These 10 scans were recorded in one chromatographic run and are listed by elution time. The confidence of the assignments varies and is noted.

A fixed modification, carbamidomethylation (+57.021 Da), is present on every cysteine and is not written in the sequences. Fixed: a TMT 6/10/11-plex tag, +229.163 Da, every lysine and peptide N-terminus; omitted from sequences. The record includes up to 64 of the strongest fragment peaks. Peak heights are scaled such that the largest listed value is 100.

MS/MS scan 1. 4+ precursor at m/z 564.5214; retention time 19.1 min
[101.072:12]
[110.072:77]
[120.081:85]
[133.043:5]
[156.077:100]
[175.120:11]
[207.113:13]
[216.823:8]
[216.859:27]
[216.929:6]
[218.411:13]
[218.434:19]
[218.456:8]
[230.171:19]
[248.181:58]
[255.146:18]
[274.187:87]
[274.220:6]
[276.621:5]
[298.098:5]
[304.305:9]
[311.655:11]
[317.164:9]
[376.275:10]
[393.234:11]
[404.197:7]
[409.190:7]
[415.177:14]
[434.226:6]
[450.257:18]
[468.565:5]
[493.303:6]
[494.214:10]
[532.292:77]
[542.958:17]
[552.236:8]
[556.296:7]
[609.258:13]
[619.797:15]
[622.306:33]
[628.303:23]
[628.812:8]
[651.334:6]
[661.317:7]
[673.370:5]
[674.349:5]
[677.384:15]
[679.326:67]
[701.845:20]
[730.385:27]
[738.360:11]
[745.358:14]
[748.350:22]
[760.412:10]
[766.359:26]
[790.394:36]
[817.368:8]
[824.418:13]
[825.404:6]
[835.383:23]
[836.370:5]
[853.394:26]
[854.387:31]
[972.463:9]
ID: QECKCHGMSGSCTVR
Chance of being right: 70%
Not ruled out: -
Assigned peaks:
175.120,y1
274.187,y2
622.306,y5
311.655,y5++
679.326,y6
766.359,y7
651.334,b6++
745.358,b8++
661.317,y6-H2O
748.350,y7-H2O
101.072,immonium Q
110.072,immonium H
133.043,immonium C(cam)
230.171,intact tag

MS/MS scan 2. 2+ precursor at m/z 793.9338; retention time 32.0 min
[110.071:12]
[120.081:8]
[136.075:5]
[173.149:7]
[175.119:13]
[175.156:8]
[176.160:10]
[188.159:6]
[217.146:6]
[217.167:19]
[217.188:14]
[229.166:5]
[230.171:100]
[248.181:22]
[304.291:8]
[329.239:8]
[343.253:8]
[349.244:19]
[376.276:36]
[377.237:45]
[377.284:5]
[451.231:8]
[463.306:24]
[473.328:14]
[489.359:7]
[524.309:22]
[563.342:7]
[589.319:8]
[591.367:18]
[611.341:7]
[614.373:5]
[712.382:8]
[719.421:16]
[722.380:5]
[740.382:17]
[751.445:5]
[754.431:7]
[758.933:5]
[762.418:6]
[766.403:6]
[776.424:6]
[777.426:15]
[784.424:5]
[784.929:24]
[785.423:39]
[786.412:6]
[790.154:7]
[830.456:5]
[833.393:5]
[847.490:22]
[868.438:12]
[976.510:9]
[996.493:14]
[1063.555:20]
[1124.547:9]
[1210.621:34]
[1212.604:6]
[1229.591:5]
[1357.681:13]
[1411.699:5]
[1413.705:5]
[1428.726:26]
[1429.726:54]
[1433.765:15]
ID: FFSEQQQSK
Chance of being right: 99%
Not ruled out: -
Bonds covered: 8 of 8
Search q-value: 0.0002
Protein match: Proline-rich coiled-coil 2C (Prrc2c, A0ABK0LXS5)
Protein's organism: Rattus norvegicus
Assigned peaks:
376.276,y1
463.306,y2
591.367,y3
719.421,y4
847.490,y5
976.510,y6
1063.555,y7
1210.621,y8
377.237,b1
524.309,b2
611.341,b3
740.382,b4
868.438,b5
996.493,b6
1124.547,b7
830.456,y5-NH3
722.380,b4-H2O
349.244,a1
712.382,a4
784.929,precursor-H2O++
785.423,precursor-NH3++
120.081,immonium F
230.171,intact tag

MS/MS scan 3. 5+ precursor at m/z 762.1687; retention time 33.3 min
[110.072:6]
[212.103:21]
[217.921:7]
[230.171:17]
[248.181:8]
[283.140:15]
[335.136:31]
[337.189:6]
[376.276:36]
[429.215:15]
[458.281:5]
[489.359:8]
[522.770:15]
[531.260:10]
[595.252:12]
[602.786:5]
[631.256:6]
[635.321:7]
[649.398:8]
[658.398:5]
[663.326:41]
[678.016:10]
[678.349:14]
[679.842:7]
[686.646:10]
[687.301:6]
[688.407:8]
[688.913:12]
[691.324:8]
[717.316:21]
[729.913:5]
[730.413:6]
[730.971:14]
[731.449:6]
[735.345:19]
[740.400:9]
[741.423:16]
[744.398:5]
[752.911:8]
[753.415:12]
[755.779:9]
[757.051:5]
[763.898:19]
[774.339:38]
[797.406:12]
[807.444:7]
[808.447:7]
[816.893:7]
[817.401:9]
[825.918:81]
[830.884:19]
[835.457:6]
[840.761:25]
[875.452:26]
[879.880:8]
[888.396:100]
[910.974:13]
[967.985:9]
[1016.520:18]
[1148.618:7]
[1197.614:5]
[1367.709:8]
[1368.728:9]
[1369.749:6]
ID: LCRPCQCNDNIDPNAVGNCNRLTGECLK
Chance of being right: 99%
Not ruled out: -
Bonds covered: 15 of 27
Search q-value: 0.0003
Protein match: Laminin subunit gamma-1 (Lamc1, F1MAA7)
Protein's organism: Rattus norvegicus
Assigned peaks:
376.276,y1
489.359,y2
649.398,y3
835.457,y5
797.406,y11++
825.918,y12++
875.452,y13++
910.974,y14++
967.985,y15++
1016.520,y16++
678.016,y16+++
522.770,b6++
602.786,b7++
717.316,b9++
774.339,b10++
830.884,b11++
888.396,b12++
817.401,y12-NH3++
879.880,b12-NH3++
212.103,internal-PN
283.140,internal-PNA
230.171,intact tag
678.349,y16+++ M+1

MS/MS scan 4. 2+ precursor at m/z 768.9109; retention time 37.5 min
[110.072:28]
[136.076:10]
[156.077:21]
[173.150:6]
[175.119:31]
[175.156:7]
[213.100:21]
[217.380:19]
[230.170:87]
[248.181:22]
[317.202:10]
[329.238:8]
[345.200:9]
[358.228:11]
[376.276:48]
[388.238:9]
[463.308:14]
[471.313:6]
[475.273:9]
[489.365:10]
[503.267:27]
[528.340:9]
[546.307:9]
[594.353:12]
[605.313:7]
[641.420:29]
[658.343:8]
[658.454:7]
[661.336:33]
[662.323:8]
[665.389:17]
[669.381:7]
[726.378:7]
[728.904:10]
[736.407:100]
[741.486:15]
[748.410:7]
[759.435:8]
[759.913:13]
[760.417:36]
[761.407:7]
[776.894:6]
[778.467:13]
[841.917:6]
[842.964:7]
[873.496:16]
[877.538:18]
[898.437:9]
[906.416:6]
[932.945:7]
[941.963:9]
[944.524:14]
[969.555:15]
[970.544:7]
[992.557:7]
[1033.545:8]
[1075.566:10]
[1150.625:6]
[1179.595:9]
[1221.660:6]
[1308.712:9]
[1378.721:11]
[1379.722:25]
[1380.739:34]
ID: QSTCEAVMILR
Chance of being right: 45%
Not ruled out: -
Assigned peaks:
175.119,y1
358.228,b1
546.307,b3
906.416,b6
230.170,intact tag

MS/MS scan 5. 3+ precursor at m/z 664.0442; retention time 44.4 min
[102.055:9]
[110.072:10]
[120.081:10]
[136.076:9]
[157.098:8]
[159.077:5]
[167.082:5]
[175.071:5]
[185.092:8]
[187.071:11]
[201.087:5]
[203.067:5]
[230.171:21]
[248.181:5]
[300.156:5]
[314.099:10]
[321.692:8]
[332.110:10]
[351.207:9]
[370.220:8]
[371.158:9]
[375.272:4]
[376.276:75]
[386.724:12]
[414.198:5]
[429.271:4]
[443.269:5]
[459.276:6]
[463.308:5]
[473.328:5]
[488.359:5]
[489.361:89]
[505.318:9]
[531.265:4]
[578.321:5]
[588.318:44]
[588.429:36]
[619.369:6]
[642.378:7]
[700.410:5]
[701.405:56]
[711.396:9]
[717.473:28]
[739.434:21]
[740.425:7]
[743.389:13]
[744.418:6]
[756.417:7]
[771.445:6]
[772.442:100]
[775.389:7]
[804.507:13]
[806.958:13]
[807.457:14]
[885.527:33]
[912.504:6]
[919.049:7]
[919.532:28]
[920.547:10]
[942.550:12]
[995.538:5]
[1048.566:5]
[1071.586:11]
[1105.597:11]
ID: no reliable match

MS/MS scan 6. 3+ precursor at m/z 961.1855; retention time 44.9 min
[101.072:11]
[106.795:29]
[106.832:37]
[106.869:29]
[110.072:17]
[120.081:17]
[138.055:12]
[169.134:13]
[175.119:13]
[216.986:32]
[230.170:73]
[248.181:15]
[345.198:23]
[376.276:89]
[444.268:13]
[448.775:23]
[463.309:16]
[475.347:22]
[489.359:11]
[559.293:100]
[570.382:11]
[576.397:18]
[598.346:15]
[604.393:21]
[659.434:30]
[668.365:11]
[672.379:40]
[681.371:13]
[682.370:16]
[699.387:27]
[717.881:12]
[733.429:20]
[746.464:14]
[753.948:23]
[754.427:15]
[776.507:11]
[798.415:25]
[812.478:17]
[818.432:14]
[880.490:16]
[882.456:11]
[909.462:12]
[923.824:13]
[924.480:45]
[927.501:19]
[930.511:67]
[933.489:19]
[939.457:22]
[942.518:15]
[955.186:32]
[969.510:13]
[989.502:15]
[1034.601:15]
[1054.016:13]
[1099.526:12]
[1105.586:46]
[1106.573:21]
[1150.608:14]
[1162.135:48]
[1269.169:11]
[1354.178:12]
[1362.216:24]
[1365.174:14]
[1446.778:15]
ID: DVDLPAENYEKDEESLSLK
Chance of being right: 99%
Not ruled out: -
Bonds covered: 11 of 18
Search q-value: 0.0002
Protein match: Multiple PDZ domain protein (Mpdz, O55164)
Protein's organism: Rattus norvegicus
Assigned peaks:
376.276,y1
489.359,y2
576.397,y3
776.507,y5
1034.601,y7
753.948,y9++
1105.586,y15++
1162.135,y16++
1269.169,y18++
345.198,b1
444.268,b2
559.293,b3
672.379,b4
969.510,b7
924.480,b12++
955.186,precursor-H2O+++
230.170,intact tag
Probable co-eluting peptide: APEATLDQTSPVTDAEMLTDEGPSNDKGHTEENLSPVSK (5+), giving y2 463.309, y4 659.434, b5 699.387, y5 746.464, b6 812.478, b7 927.501

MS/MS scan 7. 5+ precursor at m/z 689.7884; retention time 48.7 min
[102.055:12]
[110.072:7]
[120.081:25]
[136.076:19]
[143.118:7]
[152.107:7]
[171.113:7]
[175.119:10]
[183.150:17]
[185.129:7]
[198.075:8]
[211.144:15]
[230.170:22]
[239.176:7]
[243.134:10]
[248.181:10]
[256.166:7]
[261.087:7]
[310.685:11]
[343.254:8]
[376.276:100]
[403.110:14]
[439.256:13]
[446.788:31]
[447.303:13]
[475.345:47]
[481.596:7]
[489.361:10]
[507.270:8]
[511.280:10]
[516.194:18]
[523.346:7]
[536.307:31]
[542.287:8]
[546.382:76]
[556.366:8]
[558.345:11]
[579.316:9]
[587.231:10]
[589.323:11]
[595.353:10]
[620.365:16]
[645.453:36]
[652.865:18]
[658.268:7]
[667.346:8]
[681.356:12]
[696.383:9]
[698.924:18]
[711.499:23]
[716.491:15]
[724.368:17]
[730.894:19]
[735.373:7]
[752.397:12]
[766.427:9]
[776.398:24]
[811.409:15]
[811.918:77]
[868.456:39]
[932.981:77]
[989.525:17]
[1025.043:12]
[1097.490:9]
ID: ASFKPAEDSCALELAPILDNQAVAVK
Chance of being right: 99%
Not ruled out: -
Bonds covered: 15 of 25
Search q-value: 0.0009
Protein match: Podocalyxin (Podxl, Q9WTQ2)
Protein's organism: Rattus norvegicus
Assigned peaks:
376.276,y1
475.345,y2
546.382,y3
645.453,y4
716.491,y5
698.924,y11++
446.788,b4++
595.353,b7++
652.865,b8++
696.383,b9++
776.398,b10++
811.918,b11++
868.456,b12++
932.981,b13++
989.525,b14++
1025.043,b15++
143.118,internal-AV-CO
171.113,internal-AV
183.150,internal-PI-CO
185.129,internal-AL
211.144,internal-PI
243.134,internal-LE
439.256,internal-PILD
681.356,internal-PILDNQ
102.055,immonium E
120.081,immonium F
230.170,intact tag

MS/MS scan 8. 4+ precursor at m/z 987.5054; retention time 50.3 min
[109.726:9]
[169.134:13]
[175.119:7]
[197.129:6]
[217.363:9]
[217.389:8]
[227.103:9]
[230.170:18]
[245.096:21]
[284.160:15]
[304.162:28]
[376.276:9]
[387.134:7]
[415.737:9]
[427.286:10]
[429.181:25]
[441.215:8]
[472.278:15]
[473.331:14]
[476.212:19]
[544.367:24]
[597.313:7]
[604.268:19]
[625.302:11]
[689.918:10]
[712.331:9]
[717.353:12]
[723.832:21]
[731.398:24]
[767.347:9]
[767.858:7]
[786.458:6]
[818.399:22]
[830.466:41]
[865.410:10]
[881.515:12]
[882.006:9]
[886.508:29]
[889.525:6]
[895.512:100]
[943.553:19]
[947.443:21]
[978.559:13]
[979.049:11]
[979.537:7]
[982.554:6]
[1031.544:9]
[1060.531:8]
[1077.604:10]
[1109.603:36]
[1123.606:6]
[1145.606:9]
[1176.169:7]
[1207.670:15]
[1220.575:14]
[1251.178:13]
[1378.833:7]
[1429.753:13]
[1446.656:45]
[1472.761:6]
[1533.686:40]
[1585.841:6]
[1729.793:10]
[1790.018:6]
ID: CVLEVISDSLSKPSPM[+15.9949]PVSPECLETLQGDER
Chance of being right: 99%
Not ruled out: -
Bonds covered: 16 of 30
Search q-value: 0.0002
Protein match: Chromogranin-A (Chga, P10354)
Protein's organism: Rattus norvegicus
Assigned peaks:
175.119,y1
304.162,y2
476.212,y4
604.268,y5
717.353,y6
818.399,y7
947.443,y8
1060.531,y9
1446.656,y12
723.832,y12++
1533.686,y13
767.347,y13++
1729.793,y15
865.410,y15++
731.398,b4
830.466,b5
943.553,b6
1145.606,b8
1790.018,b12
895.512,b12++
1109.603,b16++
1207.670,b18++
1251.178,b19++
886.508,b12-H2O++
978.559,b14-H2O++
979.049,b14-NH3++
169.134,internal-PV-CO
197.129,internal-PV
227.103,internal-PE
245.096,internal-PM[+15.9949]
284.160,internal-PVS
387.134,internal-PEC
429.181,internal-PSPM[+15.9949]
441.215,internal-PM[+15.9949]PV
625.302,internal-PSPM[+15.9949]PV
230.170,intact tag

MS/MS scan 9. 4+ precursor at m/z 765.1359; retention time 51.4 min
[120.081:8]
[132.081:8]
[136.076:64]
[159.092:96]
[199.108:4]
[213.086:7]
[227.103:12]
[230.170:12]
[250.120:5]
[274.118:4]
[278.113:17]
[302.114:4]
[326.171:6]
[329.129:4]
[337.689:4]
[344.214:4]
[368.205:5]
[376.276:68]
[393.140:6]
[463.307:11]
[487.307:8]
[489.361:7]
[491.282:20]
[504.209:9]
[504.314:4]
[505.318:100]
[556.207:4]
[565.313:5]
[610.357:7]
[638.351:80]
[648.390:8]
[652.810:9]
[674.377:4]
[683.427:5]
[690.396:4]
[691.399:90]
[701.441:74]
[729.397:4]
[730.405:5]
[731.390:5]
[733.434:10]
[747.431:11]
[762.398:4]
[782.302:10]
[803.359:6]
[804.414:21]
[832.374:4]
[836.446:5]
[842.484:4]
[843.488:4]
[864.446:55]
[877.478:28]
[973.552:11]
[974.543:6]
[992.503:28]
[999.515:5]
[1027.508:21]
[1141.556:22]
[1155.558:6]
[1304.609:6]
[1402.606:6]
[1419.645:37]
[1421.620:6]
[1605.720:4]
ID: DSLMGAPCAMVSFYPDIPEVNASK
Chance of being right: 90%
Not ruled out: -
Bonds covered: 6 of 23
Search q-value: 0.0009
Assigned peaks:
376.276,y1
463.307,y2
648.390,y4
973.552,y7
731.390,y11++
804.414,b6
120.081,immonium F
136.076,immonium Y
230.170,intact tag
Probable co-eluting peptide: NFFPEYNYDWWEK (3+), giving b2 491.282, y2 505.318, b3 638.351, y3 691.399, b5 864.446, y4 877.478, y5 992.503, b6 1027.508, b7 1141.556, b8 1304.609, b9 1419.645, b10 1605.720

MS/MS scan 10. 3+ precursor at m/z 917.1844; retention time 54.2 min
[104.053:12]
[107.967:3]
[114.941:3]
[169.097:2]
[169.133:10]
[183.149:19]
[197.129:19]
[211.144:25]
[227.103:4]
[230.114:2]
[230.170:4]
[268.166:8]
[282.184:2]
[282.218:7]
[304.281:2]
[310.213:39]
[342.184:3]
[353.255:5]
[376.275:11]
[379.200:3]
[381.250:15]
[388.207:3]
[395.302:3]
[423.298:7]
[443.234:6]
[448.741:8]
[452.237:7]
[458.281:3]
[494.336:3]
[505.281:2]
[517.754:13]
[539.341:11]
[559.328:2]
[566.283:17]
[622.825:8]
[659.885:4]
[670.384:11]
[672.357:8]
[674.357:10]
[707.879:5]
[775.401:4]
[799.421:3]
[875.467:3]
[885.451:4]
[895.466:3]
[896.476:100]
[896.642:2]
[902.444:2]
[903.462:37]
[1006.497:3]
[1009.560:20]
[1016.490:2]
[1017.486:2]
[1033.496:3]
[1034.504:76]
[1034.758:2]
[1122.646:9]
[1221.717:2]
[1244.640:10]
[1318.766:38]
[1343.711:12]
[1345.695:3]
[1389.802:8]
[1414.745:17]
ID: no reliable match

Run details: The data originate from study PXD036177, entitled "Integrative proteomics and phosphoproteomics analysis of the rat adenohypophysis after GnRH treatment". The sample was obtained from Rattus norvegicus. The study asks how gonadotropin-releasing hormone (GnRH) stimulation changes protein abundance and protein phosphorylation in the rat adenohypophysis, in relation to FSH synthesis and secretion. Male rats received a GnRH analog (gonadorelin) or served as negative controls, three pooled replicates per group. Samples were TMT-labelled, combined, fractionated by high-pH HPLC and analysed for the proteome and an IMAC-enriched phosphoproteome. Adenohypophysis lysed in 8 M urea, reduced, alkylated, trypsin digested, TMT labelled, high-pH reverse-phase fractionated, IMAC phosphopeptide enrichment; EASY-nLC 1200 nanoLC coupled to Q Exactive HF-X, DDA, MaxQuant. Sample conditions: material: adenohypophysis; multiplexed conditions: negative control and GnRH (gonadorelin) treated. enzyme=trypsin. The fragmentation method was HCD.